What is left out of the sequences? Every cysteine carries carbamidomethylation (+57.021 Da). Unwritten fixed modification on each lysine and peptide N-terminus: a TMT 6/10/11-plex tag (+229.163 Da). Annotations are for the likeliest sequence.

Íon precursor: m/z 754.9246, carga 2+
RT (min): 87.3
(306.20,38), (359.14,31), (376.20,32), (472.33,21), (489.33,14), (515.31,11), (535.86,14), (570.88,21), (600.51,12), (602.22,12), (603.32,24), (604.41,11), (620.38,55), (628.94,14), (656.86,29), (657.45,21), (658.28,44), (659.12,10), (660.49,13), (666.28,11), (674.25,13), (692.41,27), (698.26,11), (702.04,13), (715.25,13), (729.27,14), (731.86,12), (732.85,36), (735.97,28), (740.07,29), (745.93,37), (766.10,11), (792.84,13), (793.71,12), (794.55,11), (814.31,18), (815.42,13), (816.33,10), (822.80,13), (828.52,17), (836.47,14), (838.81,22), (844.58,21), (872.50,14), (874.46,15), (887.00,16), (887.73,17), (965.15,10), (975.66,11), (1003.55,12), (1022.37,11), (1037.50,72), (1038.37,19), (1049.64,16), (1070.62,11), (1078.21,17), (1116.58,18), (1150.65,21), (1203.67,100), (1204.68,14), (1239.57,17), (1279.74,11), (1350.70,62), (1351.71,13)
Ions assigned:
306.20,y2
515.31,b3
602.22,b4
715.25,b5
828.52,b6
975.66,b7
1203.67,b9
1070.62,b8-H2O
745.93,parent-H2O++
1204.68,b9 M+1
Top hit: DLGSLIFIDMR [95%]
Modifications: only the fixed ones | Theoretical neutral mass: 1507.8271 Da | Error: +5.0 ppm | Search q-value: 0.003 | Protein: Aspartate--tRNA ligase (aspS, Q8XCI7) | Residues: 29-39 | Protein's organism: Escherichia coli | Measured neutral mass: 1507.835 Da

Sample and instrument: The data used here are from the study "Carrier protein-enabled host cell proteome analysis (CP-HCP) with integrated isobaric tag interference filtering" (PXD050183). The biological source of the sample is Escherichia coli. Proteins were subjected to digestion with trypsin. The spectra come from Orbitrap Fusion, and fragmentation was by CID. MS2 resolution: low (0.5 m/z tolerance).